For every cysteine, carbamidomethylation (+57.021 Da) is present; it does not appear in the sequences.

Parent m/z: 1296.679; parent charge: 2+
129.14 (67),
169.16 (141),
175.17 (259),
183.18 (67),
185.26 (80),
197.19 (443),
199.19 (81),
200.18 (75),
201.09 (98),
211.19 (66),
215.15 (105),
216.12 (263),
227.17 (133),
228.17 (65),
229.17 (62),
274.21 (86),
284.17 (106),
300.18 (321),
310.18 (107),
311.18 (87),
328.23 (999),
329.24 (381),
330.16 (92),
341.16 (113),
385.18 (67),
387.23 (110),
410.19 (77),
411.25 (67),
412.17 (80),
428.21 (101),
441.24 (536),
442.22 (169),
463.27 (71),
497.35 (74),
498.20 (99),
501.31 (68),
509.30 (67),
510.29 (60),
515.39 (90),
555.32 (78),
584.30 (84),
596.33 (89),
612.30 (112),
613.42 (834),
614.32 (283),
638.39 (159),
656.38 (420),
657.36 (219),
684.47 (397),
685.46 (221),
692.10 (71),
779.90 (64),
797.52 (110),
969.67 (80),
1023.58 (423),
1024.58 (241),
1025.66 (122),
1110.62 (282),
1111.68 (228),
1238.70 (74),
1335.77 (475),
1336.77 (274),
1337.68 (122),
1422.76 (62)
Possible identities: {"(+42.01)-TALLNTPVSGSSSPGASPELAPELVR": "firm, 99%"}
Monoisotopic mass: 2591.3443 Da
Explained intensity: 69%
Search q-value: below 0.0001
Protein's organism: Mycolicibacterium smegmatis
Residues whose order the peaks leave open: T1-A2, P7-S12, G15-A16, P18-E19, P22-E23
Identified fragments:
  175.17 y1
  197.19 b2-H2O
  215.15 b2
  274.21 y2
  300.18 a3
  310.18 b3-H2O
  328.23 b3
  387.23 y3
  441.24 b4
  442.22 b4 13C
  555.32 b5
  596.33 y5-NH3
  613.42 y5
  614.32 y5 13C
  638.39 b6-H2O
  656.38 b6
  657.36 b6 13C
  684.47 y6
  685.46 y6 13C
  797.52 y7
  1023.58 y9
  1024.58 y9 13C
  1110.62 y10
  1111.68 y10 13C
  1238.70 y12
  1335.77 y13
  1336.77 y13 13C
  1422.76 y14

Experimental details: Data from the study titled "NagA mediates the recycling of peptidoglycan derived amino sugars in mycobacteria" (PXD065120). Organism(s): Mycolicibacterium smegmatis. The sample: material: whole cells; medium: Middlebrook 7H9; time: mid-exponential phase (OD600 0.8); genotype: wild type. The enzyme used for digestion was trypsin. The mass spectrometer used for acquisition was Orbitrap Fusion. Fragment masses are of low resolution, good to about 0.5 m/z.